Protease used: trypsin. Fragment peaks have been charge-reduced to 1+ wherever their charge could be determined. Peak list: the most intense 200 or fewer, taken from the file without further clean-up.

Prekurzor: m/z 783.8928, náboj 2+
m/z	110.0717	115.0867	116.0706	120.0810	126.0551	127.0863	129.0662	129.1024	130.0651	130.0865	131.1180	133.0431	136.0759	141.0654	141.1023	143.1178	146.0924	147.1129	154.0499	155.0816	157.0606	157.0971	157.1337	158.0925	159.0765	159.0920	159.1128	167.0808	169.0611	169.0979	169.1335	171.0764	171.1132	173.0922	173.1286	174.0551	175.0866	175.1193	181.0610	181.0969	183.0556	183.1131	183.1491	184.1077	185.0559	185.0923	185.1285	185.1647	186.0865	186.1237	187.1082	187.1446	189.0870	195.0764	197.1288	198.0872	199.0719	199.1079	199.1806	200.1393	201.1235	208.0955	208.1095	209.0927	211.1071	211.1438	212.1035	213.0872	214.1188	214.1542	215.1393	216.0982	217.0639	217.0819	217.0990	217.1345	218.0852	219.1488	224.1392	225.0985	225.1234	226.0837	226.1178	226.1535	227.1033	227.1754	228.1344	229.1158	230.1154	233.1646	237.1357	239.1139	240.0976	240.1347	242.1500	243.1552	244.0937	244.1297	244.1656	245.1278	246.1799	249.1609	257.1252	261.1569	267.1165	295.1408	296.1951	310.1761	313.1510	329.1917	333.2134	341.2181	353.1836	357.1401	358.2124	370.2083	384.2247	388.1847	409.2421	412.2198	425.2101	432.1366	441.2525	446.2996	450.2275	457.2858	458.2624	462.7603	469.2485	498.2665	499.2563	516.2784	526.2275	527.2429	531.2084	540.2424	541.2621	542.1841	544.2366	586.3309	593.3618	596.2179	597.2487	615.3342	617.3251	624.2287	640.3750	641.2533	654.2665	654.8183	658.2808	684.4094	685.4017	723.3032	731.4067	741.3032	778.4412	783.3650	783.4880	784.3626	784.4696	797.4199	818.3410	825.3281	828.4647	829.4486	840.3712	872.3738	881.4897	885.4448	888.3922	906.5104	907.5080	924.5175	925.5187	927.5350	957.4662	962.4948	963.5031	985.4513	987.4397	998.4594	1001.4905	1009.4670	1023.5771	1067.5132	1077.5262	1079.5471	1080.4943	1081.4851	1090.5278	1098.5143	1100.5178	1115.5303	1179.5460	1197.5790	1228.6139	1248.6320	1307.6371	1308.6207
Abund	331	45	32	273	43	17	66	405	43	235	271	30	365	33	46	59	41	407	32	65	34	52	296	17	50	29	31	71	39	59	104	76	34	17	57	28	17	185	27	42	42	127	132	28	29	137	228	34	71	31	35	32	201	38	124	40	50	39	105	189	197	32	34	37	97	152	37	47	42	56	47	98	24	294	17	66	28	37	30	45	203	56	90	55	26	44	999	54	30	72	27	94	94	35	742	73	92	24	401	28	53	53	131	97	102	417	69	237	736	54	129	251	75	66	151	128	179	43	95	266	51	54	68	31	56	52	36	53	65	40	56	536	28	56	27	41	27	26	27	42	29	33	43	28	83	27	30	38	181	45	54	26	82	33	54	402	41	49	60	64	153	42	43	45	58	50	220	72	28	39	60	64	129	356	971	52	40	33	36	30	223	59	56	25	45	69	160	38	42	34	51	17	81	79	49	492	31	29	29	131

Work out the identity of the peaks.
147.1129 (y1+ +K) | 310.1761 (y2+ +Y) | 597.2487 (y5+ +GDD) | 654.2665 (y6+ +G) | 741.3032 (y7+ +S) | 840.3712 (y8+ +V) | 987.4397 (y9+ +F) | 1100.5178 (y10+ +L) | 1197.5790 (y11+ +P) | 242.1500 (b2+ +IQ) | 370.2083 (b3+ +Q) | 129.1024 (y1-H2O+) | 130.0865 (y1-NH3+) | 1307.6371 (y12-H2O+) | 1308.6207 (y12-NH3+) | 224.1392 (b2-H2O+) | 225.1234 (b2-NH3+) | 353.1836 (b3-NH3+) | 214.1542 (a2+) | 226.1178 (VSG-H2O internal) | 244.1297 (VSG internal) | 358.2124 (PLF internal) | 120.0810 (immonium F) | 136.0759 (immonium Y) | 243.1552 (b2+ iso1)

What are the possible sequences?
IQQPLFVSGGDDYK (very strong, 99%)

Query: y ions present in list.
y1, y2, y5, y6, y7, y8, y9, y10 and y11.

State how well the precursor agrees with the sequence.
That is an error of -1.0 ppm, since the calculated m/z is 783.8936.